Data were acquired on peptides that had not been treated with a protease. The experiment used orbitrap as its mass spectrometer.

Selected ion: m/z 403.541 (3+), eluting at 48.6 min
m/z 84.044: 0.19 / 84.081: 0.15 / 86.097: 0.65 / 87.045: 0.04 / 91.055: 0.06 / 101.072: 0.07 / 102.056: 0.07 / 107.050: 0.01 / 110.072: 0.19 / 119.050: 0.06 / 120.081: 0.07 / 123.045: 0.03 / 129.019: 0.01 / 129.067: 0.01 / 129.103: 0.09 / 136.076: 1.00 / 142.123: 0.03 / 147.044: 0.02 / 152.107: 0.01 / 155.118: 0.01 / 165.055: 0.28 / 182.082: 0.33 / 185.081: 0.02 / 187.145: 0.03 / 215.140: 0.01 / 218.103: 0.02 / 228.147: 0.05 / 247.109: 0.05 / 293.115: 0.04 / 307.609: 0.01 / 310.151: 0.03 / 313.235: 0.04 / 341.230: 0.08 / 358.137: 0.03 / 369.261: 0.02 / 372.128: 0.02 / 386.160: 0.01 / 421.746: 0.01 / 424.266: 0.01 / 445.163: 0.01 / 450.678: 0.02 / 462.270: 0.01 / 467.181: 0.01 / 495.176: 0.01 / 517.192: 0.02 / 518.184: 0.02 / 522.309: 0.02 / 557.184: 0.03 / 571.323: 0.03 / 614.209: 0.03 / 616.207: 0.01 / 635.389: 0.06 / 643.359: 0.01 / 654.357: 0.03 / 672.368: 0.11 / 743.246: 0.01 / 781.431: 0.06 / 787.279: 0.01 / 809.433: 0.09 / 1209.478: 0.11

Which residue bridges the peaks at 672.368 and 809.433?
The distance between the peaks is 137.065, which fits the residue mass of histidine (H), 137.059.

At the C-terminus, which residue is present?
The residue is tyrosine (Y).

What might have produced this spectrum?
{"RAITETHAFY": "99%"}

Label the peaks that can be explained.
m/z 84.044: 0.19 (imm(E-H2O)) / 84.081: 0.15 (unknown) / 86.097: 0.65 (imm(L/I)) / 87.045: 0.04 (unknown) / 91.055: 0.06 (unknown) / 101.072: 0.07 (unknown) / 102.056: 0.07 (imm(E)) / 107.050: 0.01 (unknown) / 110.072: 0.19 (imm(H)) / 119.050: 0.06 (unknown) / 120.081: 0.07 (imm(F)) / 123.045: 0.03 (unknown) / 129.019: 0.01 (unknown) / 129.067: 0.01 (unknown) / 129.103: 0.09 (unknown) / 136.076: 1.00 (imm(Y)) / 142.123: 0.03 (unknown) / 147.044: 0.02 (unknown) / 152.107: 0.01 (unknown) / 155.118: 0.01 (unknown) / 165.055: 0.28 (unknown) / 182.082: 0.33 (y1) / 185.081: 0.02 (unknown) / 187.145: 0.03 (internal IT-CO) / 215.140: 0.01 (internal IT) / 218.103: 0.02 (unknown) / 228.147: 0.05 (b2) / 247.109: 0.05 (unknown) / 293.115: 0.04 (unknown) / 307.609: 0.01 (unknown) / 310.151: 0.03 (internal THA) / 313.235: 0.04 (a3) / 341.230: 0.08 (b3) / 358.137: 0.03 (unknown) / 369.261: 0.02 (unknown) / 372.128: 0.02 (unknown) / 386.160: 0.01 (unknown) / 421.746: 0.01 (unknown) / 424.266: 0.01 (b4-H2O) / 445.163: 0.01 (unknown) / 450.678: 0.02 (unknown) / 462.270: 0.01 (unknown) / 467.181: 0.01 (unknown) / 495.176: 0.01 (unknown) / 517.192: 0.02 (unknown) / 518.184: 0.02 (unknown) / 522.309: 0.02 (unknown) / 557.184: 0.03 (unknown) / 571.323: 0.03 (b5) / 614.209: 0.03 (unknown) / 616.207: 0.01 (unknown) / 635.389: 0.06 (unknown) / 643.359: 0.01 (unknown) / 654.357: 0.03 (b6-H2O) / 672.368: 0.11 (b6) / 743.246: 0.01 (unknown) / 781.431: 0.06 (a7) / 787.279: 0.01 (unknown) / 809.433: 0.09 (b7) / 1209.478: 0.11 (unknown)

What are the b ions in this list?
b2, b3, b5, b6 and b7.